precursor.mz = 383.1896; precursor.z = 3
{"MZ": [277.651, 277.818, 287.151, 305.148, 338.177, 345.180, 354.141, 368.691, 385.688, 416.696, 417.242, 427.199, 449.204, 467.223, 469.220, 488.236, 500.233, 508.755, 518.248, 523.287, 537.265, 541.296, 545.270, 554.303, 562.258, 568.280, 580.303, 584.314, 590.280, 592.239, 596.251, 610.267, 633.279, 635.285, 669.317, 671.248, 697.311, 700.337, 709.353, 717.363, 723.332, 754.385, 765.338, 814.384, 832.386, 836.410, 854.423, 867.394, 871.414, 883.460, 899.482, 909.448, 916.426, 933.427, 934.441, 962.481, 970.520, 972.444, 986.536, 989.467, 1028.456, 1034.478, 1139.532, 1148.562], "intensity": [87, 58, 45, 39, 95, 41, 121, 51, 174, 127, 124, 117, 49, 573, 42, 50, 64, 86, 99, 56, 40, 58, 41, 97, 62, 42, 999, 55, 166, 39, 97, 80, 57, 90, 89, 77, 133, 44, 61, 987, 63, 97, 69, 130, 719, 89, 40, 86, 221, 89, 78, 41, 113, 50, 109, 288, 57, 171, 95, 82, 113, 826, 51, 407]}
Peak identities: 338.18 y2 | 354.14 int. TDH | 416.70 y6 2+ | 449.20 y3-H2O | 467.22 y3 | 568.28 b5 | 580.30 y4 | 700.34 y5-NH3 | 717.36 y5 | 814.38 y6-H2O | 832.39 y6 | 916.43 y7-NH3 | 933.43 y7 | 1034.48 y8
Best match: LTTDHIERY
Match confidence: high
Modified residues: none | Elemental formula: C50H78N14O17 | Explained intensity: 51% | Bond coverage: 7 of 8 | Protein: Probable ATP-dependent RNA helicase DDX60 (DDX60, Q8IY21) | Precursor neutral mass: 1146.547 Da | Residues the ladder does not order: R8-Y9

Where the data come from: The specimen is from Homo sapiens. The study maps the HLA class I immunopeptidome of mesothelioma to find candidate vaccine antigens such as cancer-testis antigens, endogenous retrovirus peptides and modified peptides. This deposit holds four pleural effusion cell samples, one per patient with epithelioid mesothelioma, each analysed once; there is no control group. Conditions of this sample: material: pleural effusion cells; clinical group: epithelioid malignant pleural mesothelioma; extract: HLA class I peptides (W6/32 immunoprecipitation). No protease was added before measurement. The spectra were recorded on Bruker Daltonics timsTOF series.